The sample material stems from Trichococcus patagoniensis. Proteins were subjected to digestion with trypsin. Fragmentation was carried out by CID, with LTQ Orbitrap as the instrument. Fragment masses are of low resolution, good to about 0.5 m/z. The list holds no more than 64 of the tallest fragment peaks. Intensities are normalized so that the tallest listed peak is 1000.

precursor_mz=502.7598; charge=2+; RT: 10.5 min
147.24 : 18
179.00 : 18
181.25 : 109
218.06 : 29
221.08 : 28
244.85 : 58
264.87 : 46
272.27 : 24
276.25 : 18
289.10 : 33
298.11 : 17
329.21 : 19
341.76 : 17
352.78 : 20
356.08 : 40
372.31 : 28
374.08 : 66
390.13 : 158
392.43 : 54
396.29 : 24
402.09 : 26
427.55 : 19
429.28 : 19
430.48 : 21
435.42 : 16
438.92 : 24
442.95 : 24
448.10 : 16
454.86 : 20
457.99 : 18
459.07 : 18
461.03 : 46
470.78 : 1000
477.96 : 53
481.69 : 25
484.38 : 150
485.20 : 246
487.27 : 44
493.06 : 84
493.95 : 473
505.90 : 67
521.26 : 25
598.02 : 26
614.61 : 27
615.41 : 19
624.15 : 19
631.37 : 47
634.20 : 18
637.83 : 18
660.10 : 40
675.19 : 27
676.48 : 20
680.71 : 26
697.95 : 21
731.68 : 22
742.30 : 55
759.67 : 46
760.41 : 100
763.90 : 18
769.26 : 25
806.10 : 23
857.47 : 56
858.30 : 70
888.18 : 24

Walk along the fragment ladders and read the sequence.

For precursor m/z 502.7598 and charge 2+: neutral mass 1003.505 Da.

Here is the y series, read from the C-terminus and starting from water plus a proton (19.018):
y2 218.06: +199.04 = a mass that would fit A + K/Q
y3 289.10: +71.04 = A
y4 390.13: +101.03 = T
y6 631.37: +241.24 = a mass that would fit K/Q + L/I
y7 760.41: +129.04 = E
y8 857.47: +97.06 = P
From the last y ion up to MH+: 147.04 = possibly F, or M(+15.99)

b ladder as read from the N-terminus, with a proton (1.007) as the base:
b ion 374.08: +373.07 = a stretch of undetermined residues
b ion 858.30: +484.22 = a stretch of undetermined residues
Remainder from the last b ion to MH+ minus water: 128.20 = K/Q

b 858.30 plus y 218.06 differs from the neutral mass plus two protons by 70.84 = A

Together the steps give [147.04 Da]PE[241.24 Da]TAA(K/Q), with each open stretch written as its mass.

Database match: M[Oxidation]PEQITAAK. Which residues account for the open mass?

The gap of 147.04 is M[Oxidation], calculated 147.035.
The gap of 241.24 is QI, calculated 241.143.
Its calculated mass is 1003.501 Da, and the precursor gives 1003.505.

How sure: 99%
Fragment matches:
ion	m/z
y2 +AK	218.06
y3 +A	289.10
y4 +T	390.13
y6 +QI	631.37
y7 +E	760.41
y8 +P	857.47
b3 +M[Oxidation]PE	374.08
b8	858.30
y5-H2O	485.20
y7-H2O	742.30
b3-H2O	356.08
b7-H2O	769.26
precursor-H2O²⁺	493.95